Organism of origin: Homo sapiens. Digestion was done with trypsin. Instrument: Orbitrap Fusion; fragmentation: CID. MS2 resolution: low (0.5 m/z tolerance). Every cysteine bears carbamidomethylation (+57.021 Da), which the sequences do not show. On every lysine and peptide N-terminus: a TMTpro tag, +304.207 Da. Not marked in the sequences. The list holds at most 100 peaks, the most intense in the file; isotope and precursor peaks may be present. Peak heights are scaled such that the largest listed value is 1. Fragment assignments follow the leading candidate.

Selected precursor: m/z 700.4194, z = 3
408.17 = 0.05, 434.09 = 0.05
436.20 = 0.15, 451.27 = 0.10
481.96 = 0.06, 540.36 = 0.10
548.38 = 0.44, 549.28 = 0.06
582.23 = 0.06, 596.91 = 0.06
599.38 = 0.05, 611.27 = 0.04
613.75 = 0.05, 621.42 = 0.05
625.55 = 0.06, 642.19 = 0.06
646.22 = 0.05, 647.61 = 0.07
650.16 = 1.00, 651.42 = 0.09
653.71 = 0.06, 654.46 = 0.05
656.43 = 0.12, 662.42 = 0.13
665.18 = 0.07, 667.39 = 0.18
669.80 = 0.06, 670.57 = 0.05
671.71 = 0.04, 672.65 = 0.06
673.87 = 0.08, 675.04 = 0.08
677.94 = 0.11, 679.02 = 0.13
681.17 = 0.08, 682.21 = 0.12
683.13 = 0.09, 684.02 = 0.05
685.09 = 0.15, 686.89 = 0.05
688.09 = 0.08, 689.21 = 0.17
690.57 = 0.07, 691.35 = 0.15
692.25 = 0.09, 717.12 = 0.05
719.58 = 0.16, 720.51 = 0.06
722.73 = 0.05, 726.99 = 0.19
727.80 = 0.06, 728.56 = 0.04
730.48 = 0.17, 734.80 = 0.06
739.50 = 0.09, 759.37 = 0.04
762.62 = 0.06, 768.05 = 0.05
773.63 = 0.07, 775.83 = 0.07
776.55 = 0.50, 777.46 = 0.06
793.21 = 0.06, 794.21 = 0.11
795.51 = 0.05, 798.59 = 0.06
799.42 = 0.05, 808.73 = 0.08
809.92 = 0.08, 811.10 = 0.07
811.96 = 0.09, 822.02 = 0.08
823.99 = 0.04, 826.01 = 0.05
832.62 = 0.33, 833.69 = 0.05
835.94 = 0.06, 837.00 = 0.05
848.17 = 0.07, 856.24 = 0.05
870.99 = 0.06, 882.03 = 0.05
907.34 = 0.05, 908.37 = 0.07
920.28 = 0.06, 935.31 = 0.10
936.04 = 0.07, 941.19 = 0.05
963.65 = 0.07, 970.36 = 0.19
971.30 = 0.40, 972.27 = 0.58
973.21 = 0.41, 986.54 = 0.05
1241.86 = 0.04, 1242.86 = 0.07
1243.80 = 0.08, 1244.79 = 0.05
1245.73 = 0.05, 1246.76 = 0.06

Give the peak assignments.
b1 (436.20), y1 (451.27), y4²⁺ (540.36), y2 (548.38), y2 13C (549.28), b3 (662.42), y7²⁺ (719.58), b7²⁺ (726.99), b8²⁺ (776.55), y9²⁺ (832.62), b5 (907.34)

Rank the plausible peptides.
MPEMNIKVPK, firm

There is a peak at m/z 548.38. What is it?
At m/z 548.38 the ion is y2, which denotes the last 2 residues (PK), charge 1+.

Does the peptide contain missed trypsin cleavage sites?
1, after K7.

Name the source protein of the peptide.
Neuroblast differentiation-associated protein AHNAK (AHNAK, Q09666), residues 808 to 817.

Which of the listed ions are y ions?
y1, y2, y4, y7 and y9.